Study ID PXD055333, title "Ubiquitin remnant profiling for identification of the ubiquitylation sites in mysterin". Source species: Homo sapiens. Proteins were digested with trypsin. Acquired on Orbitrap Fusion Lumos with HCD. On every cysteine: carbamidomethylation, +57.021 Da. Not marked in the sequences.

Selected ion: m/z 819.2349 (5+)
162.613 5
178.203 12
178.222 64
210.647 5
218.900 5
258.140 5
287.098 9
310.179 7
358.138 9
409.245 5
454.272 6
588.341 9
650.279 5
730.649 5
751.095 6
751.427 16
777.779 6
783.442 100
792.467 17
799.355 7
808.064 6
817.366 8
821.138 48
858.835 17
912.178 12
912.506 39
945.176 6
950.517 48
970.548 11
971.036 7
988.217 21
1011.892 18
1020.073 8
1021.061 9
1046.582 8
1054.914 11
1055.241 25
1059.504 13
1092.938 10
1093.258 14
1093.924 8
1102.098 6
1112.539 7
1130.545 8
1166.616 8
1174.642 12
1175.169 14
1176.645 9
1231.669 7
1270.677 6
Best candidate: DGNASGTTLLEALDCILPPTRPTDK(gg)PLRLPLQDVYK
Probability correct: 90%
Mods: a diglycine remnant of ubiquitin on K25 | Elemental formula: C179H295N49O58S | Calculated monoisotopic mass: 4091.1361 Da | Precursor mass error: +0.5 ppm | Bond coverage: 15 of 35 | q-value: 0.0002 | Precursor neutral mass: 4091.138 Da | Order not fixed by the main ion series: D1-N3, S5-L9, P19-D24, K25-D33, Y35-K36
Fragment ions: 287.098 [b3], 310.179 [y2], 358.138 [b4], 409.245 [y3], 751.095 [y18^3], 751.427 [y18^3+i], 783.442 [y19^3], 792.467 [y12^2], 799.355 [b9-18], 817.366 [b9], 821.138 [y20^3], 858.835 [y21^3], 912.178 [y22^3], 912.506 [y22^3+i], 950.517 [y23^3], 988.217 [y24^3], 1011.892 [y25^3], 1054.914 [y26^3], 1055.241 [y26^3+i], 1059.504 [b11], 1112.539 [b12-18], 1130.545 [b12], 1174.642 [y19^2]